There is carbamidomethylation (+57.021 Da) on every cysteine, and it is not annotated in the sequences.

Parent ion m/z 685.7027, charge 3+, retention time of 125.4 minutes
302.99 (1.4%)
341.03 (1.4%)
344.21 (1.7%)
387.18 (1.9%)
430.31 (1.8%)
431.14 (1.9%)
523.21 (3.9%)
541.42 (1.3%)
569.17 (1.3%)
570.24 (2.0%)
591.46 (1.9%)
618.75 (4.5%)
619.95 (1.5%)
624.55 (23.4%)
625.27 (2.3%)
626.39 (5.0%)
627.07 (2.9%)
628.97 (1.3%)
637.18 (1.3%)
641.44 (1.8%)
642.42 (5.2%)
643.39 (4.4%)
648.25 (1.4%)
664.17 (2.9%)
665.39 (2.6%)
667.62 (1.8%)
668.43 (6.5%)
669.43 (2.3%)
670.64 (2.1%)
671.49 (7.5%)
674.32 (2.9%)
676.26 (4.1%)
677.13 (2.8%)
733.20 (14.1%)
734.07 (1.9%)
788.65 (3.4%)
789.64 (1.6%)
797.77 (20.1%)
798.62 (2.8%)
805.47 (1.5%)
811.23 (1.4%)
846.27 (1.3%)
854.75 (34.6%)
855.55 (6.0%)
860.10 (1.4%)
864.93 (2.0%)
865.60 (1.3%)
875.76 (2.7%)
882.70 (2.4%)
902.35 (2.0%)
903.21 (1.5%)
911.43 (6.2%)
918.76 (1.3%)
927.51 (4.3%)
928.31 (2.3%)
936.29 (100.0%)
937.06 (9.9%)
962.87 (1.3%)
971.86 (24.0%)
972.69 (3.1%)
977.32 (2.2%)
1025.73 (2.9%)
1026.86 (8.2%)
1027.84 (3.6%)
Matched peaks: y5 = 642.42; y10²⁺ = 626.39; y12²⁺ +NV = 733.20; y13²⁺ +E = 797.77; y14²⁺ +N = 854.75; y15²⁺ +Y = 936.29; y16²⁺ +A = 971.86; y5-H2O or y15³⁺ = 624.55
Possible identities:
1. LAYNENVFDEAFILRLK | 99%
Modified residues: none | Chemical formula: C96H147N23O27 | Calculated monoisotopic mass: 2054.0837 Da | Mass error: +1.3 ppm | Matched intensity: 59% | Bond coverage: 7 of 16 | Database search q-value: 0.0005 | From protein: Surfactin synthase subunit 3 (srfAC, Q08787) | Measured neutral mass: 2054.086 Da | Order not shown by the fragments: N6-V7, F8-F12, I13-K17

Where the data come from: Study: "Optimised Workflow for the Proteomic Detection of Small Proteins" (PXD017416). Species: Bacillus subtilis subsp. subtilis str. 168. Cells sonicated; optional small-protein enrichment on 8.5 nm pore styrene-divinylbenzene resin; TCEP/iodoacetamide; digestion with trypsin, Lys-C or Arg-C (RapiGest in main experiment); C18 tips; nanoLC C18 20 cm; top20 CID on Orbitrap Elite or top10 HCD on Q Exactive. Sample details: strain: 168 trp+; material: cells; extract: Lys-C digest; method: LTQ Orbitrap Elite, CID. Proteins were cut into peptides with trypsin. For these spectra the fragmentation method was CID. Fragment tolerance: 0.5 m/z.